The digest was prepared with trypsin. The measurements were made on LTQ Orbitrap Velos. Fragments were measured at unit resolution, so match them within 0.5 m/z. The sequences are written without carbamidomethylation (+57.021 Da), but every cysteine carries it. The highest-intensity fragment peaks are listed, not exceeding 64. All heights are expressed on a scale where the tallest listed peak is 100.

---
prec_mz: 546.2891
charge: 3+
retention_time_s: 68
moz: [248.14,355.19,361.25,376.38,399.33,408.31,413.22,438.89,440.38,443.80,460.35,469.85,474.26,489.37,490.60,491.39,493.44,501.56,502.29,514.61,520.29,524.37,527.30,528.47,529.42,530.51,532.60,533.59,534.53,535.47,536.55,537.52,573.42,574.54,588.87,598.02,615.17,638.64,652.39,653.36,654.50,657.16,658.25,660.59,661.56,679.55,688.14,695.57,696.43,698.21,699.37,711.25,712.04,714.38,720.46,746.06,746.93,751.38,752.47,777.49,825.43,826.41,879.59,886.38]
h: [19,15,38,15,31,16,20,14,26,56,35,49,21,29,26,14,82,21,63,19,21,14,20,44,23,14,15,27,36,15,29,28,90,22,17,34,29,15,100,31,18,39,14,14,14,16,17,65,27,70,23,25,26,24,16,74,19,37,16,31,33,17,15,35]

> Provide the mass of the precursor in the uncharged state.
A neutral mass of 1635.845 Da follows from (m/z − 1.00728) × 3.

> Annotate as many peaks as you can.
248.14: y2, 361.25: y3, 489.37: y4, 652.39: y5, 751.38: y6, 376.38: y6++, 440.38: y8++, 688.14: y13++, 657.16: b6, 408.31: b8++, 886.38: b9, 443.80: b9++, 493.44: b10++, 695.57: b13++, 746.06: b14++, 399.33: b8-H2O++, 653.36: y5 M+1, 658.25: b6 M+1, 752.47: y6 M+1

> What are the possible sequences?
* DM(ox)PVVVTGAVYQLTK - confident

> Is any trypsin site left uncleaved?
No.